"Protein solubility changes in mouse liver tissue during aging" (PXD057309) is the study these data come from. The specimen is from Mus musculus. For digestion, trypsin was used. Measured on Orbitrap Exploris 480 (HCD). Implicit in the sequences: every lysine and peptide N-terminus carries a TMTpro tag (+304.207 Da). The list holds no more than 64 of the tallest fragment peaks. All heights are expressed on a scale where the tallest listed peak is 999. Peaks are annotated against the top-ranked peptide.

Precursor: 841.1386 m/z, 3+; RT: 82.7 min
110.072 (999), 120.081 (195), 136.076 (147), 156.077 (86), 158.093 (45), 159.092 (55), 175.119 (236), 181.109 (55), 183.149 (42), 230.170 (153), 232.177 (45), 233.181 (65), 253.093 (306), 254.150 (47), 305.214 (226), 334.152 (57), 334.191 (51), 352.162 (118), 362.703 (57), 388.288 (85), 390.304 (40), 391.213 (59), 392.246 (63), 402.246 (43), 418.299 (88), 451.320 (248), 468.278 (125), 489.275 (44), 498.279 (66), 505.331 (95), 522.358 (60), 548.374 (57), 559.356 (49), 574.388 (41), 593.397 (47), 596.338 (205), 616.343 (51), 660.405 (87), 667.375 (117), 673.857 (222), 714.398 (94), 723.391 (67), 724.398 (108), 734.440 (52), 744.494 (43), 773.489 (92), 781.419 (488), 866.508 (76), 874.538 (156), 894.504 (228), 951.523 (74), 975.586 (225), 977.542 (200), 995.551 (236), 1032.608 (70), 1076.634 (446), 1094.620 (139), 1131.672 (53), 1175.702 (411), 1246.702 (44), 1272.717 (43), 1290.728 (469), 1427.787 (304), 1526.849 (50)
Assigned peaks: y(1)+ +R at 175.119; y(5)+ at 559.356; y(6)+ +T at 660.405; y(7)+ +L at 773.489; y(8)+ +T at 874.538; y(9)+ +T at 975.586; y(10)+ +T at 1076.634; y(11)+ +V at 1175.702; y(12)+ +D at 1290.728; y(13)+ +H at 1427.787; y(13)++ at 714.398; y(14)+ +V at 1526.849; b(1)+ +Y at 468.278; b(2)+ +Q at 596.338; b(3)+ +A at 667.375; b(4)+ +G at 724.398; b(5)+ +G at 781.419; b(6)+ +L at 894.504; b(7)+ +T at 995.551; b(8)+ +V at 1094.620; b(9)++ +H at 616.343; b(10)++ +D at 673.857; b(11)++ +V at 723.391; y(1)-NH3+ at 158.093; y(12)-H2O+ at 1272.717; b(7)-H2O+ at 977.542; a(6)+ at 866.508; int(HD) at 253.093; int(VHD) at 352.162; imm H at 110.072; imm Y at 136.076; tag ion at 305.214
Peptide call: YQAGGLTVHDVTTTLTSLLAR (0.99)
PTMs: only the fixed ones
Monoisotopic mass: 2520.3872 Da
Intensity explained: 75%
Cleavages seen: 17 of 20
Organism: Mus musculus
Measured neutral mass: 2520.394 Da